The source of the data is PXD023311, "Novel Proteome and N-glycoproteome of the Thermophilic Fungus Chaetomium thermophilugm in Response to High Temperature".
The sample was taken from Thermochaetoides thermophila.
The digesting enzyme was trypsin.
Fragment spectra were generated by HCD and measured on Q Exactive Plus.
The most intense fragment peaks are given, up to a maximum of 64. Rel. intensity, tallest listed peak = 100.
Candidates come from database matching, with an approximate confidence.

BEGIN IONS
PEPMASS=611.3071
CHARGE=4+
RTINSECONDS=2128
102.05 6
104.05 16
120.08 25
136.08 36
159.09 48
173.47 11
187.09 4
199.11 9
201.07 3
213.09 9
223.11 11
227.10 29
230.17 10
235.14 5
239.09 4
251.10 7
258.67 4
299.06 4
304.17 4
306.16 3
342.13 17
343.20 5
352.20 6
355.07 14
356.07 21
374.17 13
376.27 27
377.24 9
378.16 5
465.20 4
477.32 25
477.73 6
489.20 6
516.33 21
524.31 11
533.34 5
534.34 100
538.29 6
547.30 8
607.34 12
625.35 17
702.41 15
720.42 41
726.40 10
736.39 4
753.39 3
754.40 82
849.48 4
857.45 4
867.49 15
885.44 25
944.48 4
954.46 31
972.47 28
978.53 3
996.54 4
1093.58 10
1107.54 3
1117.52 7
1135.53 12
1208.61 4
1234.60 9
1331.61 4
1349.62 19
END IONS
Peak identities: {"y1": 376.27, "y2": 477.32, "y3": 534.34, "y4": 720.42, "y5": 867.49, "y6": 996.54, "y7": 1093.58, "y7 2+": 547.30, "y8": 1208.61, "b1": 377.24, "b2": 524.31, "b3": 625.35, "b4": 754.40, "b5": 885.44, "b6": 972.47, "b7": 1135.53, "b8": 1234.60, "b9": 1349.62, "y3-H2O": 516.33, "y3-H2O 2+": 258.67, "y4-H2O": 702.41, "y4-NH3 2+": 352.20, "y5-H2O": 849.48, "y6-H2O": 978.53, "y7-H2O 2+": 538.29, "b3-H2O": 607.34, "b4-H2O": 736.39, "b6-H2O": 954.46, "b7-H2O": 1117.52, "b9-H2O": 1331.61, "a4": 726.40, "a5": 857.45, "a6": 944.48, "a7": 1107.54, "internal PE-CO": 199.11, "internal DP": 213.09, "internal SY-CO": 223.11, "internal PE": 227.10, "internal SY": 251.10, "internal DPE": 342.13, "internal PEF": 374.17, "internal FTE": 378.16, "internal SYVD": 465.20, "internal DPEF": 489.20, "Imm-E": 102.05, "Imm-M": 104.05, "Imm-F": 120.08, "Imm-Y": 136.08, "Imm-W": 159.09, "tag ion": 230.17}
ID: (tmt)-FFTEMSYVDPEFWGTK(tmt) (confidence 99%)
Modified residues: a TMT 6/10/11-plex tag on the N-terminus and a TMT 6/10/11-plex tag on K16
Calculated mass: 2441.2019 Da
Mass error: -1.1 ppm
Bonds covered: 15 of 15
Protein: Dipeptidyl peptidase 3 (CTHT_0009590, G0S0D1)
Residues: 642-657
Order not shown by the fragments: none